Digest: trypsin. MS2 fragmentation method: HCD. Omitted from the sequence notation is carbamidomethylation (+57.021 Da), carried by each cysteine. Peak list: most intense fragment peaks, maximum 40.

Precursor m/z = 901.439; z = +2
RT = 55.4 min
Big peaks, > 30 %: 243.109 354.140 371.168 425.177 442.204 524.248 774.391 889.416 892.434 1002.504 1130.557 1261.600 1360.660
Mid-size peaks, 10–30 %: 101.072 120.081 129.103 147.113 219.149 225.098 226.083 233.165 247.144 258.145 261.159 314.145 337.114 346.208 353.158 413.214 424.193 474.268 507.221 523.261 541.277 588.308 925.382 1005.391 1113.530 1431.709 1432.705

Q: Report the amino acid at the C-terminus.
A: K = lysine.

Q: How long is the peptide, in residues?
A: The peptide is 15 residues long.

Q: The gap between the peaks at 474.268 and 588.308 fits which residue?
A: The match is asparagine (N): gap 114.040, residue mass 114.043.

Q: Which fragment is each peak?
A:
147.113 y1 +K
346.208 y3 +AQ
474.268 y4 +Q
588.308 y5 +N
774.391 y6 +W
889.416 y7 +D
1002.504 y8 +L
1130.557 y9 +Q
1261.600 y10 +M
1360.660 y11 +V
1431.709 y12 +A
243.109 b2 +QN
371.168 b3 +Q
442.204 b4 +A
541.277 b5 +V
129.103 y1-18
258.145 y2-17
1113.530 y9-17
225.098 b2-18
226.083 b2-17
353.158 b3-18
354.140 b3-17
424.193 b4-18
425.177 b4-17
523.261 b5-18
524.248 b5-17
101.072 a1
892.434 precursor-18(2+)
314.145 int(NQA)
413.214 int(NQAV)
1432.705 y12 13C

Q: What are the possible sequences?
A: QNQAVMQLDWNQAQK, 99%

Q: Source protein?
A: Adhesion G protein-coupled receptor E2 (ADGRE2, Q9UHX3), residues 379 to 393.

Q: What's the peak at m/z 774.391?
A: The signal at m/z 774.391 corresponds to y6, namely the last 6 residues (WNQAQK), charge 1+.